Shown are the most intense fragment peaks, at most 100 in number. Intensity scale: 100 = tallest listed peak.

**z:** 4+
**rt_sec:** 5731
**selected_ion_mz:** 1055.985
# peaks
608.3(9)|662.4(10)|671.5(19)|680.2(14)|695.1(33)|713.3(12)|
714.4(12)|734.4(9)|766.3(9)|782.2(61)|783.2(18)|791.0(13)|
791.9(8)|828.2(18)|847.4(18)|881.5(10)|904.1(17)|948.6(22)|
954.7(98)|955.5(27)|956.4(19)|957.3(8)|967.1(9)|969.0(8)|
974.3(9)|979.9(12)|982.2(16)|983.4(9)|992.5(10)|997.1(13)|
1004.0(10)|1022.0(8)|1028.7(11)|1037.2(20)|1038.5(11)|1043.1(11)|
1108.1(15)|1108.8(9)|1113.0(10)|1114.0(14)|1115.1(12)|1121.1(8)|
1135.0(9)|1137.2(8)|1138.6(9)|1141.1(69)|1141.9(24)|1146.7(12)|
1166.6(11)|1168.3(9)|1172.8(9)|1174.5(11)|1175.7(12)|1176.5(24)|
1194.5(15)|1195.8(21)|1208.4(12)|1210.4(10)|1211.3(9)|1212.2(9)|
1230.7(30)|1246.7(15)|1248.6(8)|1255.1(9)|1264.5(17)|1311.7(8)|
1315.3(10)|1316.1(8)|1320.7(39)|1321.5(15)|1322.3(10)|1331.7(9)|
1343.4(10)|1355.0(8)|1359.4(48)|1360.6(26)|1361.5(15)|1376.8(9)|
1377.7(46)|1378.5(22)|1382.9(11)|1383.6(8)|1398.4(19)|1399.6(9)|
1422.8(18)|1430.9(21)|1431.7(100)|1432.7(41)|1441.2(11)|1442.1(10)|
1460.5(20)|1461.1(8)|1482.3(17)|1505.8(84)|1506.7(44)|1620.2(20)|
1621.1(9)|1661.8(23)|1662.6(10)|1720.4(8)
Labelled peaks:
608.3: y5
671.5: b11²⁺
695.1: y6
782.2: y7
783.2: y7 13C
881.5: y8
904.1: y16²⁺
997.1: y17²⁺
1210.4: y11
1211.3: y11 13C
1264.5: b20²⁺
1359.4: b34³⁺
1377.7: b22²⁺
1431.7: y24-H2O²⁺
1620.2: b26²⁺
1720.4: b28²⁺
Sequence: YWTYHGSFTTPPC[+57.0215]EEC[+57.0215]IVWLLLKEPMTVSSDQM[+15.9949]AK (prob. 90%)
Mods: carbamidomethylation on C13, carbamidomethylation on C16 and oxidation on M33
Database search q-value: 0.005
Precursor neutral mass: 4219.911 Da
Specificity: one end was not made by the enzyme
Order not fixed by the main ion series: Y1-P11, P12-V18, K23-E24, P25-M26, D31-A34

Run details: Enzymatic digestion was performed using trypsin. The fragments were produced by CID. MS2 resolution: low (0.5 m/z tolerance).